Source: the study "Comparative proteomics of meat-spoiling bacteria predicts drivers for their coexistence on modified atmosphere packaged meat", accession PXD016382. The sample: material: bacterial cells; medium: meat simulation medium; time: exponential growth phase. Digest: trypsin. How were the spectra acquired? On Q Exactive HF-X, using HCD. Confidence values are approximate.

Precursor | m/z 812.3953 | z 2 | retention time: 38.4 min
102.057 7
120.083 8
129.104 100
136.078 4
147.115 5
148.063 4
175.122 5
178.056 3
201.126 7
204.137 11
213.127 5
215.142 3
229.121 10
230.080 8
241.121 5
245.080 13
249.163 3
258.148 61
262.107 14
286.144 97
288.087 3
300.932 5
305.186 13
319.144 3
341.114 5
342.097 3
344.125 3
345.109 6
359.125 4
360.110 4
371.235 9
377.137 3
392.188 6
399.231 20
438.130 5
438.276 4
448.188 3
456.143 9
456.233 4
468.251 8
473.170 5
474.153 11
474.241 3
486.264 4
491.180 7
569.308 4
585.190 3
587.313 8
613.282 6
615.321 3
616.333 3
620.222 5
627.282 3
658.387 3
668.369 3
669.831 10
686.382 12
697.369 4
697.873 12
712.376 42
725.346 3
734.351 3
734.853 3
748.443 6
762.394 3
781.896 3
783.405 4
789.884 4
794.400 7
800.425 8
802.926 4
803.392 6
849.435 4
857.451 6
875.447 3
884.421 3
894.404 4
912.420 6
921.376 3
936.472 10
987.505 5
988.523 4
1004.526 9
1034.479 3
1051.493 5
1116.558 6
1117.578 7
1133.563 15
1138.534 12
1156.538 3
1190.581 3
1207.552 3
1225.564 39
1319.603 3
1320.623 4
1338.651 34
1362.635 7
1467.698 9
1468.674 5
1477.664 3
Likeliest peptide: (+57.02)-VEISSDSHPFYTGK
Reliability: likely, 80%
Fragment annotation: 147.115 is y1, 204.137 is y2, 305.186 is y3, 468.251 is y4, 615.321 is y5, 712.376 is y6, 849.435 is y7, 936.472 is y8, 1051.493 is y9, 1138.534 is y10, 1225.564 is y11, 613.282 is y11++, 1338.651 is y12, 669.831 is y12++, 1467.698 is y13, 734.351 is y13++, 286.144 is b2, 399.231 is b3, 486.264 is b4, 912.420 is b8, 1156.538 is b10, 1319.603 is b11, 1477.664 is b13, 1034.479 is y9-NH3, 1207.552 is y11-H2O, 1320.623 is y12-H2O, 725.346 is y13-H2O++, 894.404 is b8-H2O, 129.104 is a1, 258.148 is a2, 371.235 is a3, 884.421 is a8, 803.392 is prec-H2O++, 201.126 is int IS, 377.137 is int SSDS, 102.057 is immonium E, 120.083 is immonium F, 136.078 is immonium Y, 734.853 is y13++ M+1